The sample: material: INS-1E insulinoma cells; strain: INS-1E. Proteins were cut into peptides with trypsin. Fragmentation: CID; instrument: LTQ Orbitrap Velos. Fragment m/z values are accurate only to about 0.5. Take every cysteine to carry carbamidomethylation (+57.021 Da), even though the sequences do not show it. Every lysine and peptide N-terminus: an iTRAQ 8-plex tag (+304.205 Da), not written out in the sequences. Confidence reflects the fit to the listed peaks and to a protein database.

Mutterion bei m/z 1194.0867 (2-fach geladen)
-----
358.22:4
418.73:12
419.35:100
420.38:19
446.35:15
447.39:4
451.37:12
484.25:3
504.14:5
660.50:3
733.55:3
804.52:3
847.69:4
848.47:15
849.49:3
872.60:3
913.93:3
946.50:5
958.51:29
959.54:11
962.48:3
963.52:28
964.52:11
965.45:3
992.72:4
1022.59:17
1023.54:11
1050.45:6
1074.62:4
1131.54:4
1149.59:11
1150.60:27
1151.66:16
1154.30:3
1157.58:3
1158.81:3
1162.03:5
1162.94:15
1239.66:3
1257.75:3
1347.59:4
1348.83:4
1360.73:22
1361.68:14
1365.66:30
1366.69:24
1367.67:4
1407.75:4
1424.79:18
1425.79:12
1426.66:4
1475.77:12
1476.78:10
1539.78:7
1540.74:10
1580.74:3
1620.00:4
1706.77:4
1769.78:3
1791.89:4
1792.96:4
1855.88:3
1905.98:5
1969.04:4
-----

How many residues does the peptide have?
It has 19 residues.

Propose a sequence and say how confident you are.
NLSNDDSVTDSQM[Oxidation]LTAISR - 0.99

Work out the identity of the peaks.
y4 at 446.35, y6 at 660.50, y9 at 1022.59, y13 at 1424.79, y14 at 1539.78, y17 at 1855.88, y18 at 1969.04, b1 at 419.35, b4 at 733.55, b5 at 848.47, b6 at 963.52, b7 at 1050.45, b8 at 1149.59, b10 at 1365.66, b12 at 1580.74, y3-NH3 at 358.22, y13-NH3 at 1407.75, b6-NH3 at 946.50, b8-H2O at 1131.54, b10-H2O at 1347.59, b1 isotope at 420.38, y4 isotope at 447.39, b5 isotope at 849.49, b6 isotope at 964.52, y9 isotope at 1023.54, b10 isotope at 1366.69, y13 isotope at 1425.79

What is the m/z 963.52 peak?
The peak at m/z 963.52 is the ion b6, which here means the first 6 residues (NLSNDD), charge 1+.

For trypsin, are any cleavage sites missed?
No missed cleavages.